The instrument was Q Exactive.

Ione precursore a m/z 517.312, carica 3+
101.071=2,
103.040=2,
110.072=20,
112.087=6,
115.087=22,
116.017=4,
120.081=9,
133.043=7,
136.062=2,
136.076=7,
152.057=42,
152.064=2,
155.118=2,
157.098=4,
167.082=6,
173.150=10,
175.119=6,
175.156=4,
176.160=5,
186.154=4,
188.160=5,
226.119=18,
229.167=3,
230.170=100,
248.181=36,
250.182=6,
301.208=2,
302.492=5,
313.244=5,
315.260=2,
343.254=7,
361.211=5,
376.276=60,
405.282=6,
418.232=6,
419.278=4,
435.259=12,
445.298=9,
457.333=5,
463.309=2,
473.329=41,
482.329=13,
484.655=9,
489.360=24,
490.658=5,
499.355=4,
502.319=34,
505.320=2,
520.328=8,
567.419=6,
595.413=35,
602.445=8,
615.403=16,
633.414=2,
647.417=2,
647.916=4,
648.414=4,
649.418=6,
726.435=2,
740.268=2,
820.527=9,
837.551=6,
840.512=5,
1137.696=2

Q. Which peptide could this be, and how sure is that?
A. [TMT6plex]-LNSVSSMIIK[TMT6plex]
Probability: 85%
Next best: anything else [15%]

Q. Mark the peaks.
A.
230.170  whole tag
376.276  y1
489.360  y2
602.445  y3
343.254  b1
315.260  a1

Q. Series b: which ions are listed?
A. b1.